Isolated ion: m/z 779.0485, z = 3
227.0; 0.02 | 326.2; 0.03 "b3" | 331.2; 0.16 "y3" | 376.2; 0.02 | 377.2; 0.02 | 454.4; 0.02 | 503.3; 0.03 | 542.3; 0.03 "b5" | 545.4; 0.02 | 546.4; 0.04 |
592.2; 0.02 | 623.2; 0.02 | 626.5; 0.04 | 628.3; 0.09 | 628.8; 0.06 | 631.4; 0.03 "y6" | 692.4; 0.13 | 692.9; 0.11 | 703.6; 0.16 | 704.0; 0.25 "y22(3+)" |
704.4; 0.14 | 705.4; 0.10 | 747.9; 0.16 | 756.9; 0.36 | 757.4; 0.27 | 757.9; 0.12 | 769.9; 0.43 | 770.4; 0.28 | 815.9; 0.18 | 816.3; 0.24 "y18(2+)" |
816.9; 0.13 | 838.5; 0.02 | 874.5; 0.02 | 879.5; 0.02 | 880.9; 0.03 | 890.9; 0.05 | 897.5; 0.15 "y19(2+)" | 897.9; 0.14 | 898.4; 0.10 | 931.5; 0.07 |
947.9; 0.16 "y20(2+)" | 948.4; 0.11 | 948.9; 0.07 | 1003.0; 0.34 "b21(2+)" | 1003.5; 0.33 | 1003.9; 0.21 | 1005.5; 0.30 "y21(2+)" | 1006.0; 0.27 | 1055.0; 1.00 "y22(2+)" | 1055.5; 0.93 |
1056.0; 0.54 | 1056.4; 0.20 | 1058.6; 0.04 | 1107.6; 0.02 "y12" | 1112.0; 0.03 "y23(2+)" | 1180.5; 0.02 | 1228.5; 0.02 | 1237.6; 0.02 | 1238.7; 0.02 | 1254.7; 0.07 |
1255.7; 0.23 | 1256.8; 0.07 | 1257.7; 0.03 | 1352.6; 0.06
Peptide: IIVDTYGGQGSHGGGAFSGKDPSK, probability 90%
Chemical formula: C101H155N29O35
Calculated mass: 2334.1240 Da
Precursor error: -0.2 ppm
Cleavages seen: 9 of 23
Protein match: S-adenosylmethionine synthase (metK, A0A1E7YYR9)
Position in protein: 250-273
Organism: Acidithiobacillus caldus
Observed mass: 2334.124 Da
Residues whose order the peaks leave open: G7-H12, G13-S18, G19-D21, P22-K24

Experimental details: Organism of origin: Acidithiobacillus caldus. Protease: trypsin. Measurements were performed with LTQ Orbitrap Elite as the instrument. The fragment scans are low resolution (about ±0.5 m/z).